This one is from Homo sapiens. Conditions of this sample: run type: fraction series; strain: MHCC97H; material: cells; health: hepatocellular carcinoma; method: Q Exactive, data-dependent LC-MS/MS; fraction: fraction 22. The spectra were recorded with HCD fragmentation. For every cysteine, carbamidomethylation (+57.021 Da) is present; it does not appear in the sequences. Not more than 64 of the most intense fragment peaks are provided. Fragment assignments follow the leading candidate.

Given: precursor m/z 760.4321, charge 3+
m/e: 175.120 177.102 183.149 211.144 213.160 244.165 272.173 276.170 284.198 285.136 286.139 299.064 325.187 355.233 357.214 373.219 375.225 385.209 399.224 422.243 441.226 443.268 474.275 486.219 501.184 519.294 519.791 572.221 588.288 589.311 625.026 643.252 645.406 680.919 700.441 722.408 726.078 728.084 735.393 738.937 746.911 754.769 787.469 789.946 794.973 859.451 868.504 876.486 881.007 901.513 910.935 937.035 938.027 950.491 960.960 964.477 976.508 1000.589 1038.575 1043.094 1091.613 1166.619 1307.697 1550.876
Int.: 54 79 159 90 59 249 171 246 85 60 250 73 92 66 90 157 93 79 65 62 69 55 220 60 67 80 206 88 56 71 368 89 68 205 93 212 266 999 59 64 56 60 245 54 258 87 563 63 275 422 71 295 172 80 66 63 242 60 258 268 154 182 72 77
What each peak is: y1+ = 175.12, b2-H2O+ = 177.10, y2+ = 276.17, internal-PIN = 325.19, y3+ = 373.22, internal-PPIN = 422.24, y4+ = 474.28, b5+ = 519.29, y9++ = 519.79, y6+ = 700.44, y20+++ = 728.08, b14++ = 746.91, precursor-NH3+++ = 754.77, y7+ = 787.47, y16++ = 881.01, y8+ = 901.51, y17++ = 938.03, b10+ = 1000.59, y9+ = 1038.58, y19++ = 1043.09, y20++ = 1091.61, y10+ = 1166.62, y14+ = 1550.88
Possible peptides:
  PPPINPILASLQHNSILTPTR [0.99]
PTMs: none
Elemental formula: C103H171N29O29
Calculated monoisotopic mass: 2278.2798 Da
Share of listed intensity explained: 46%
Species: Homo sapiens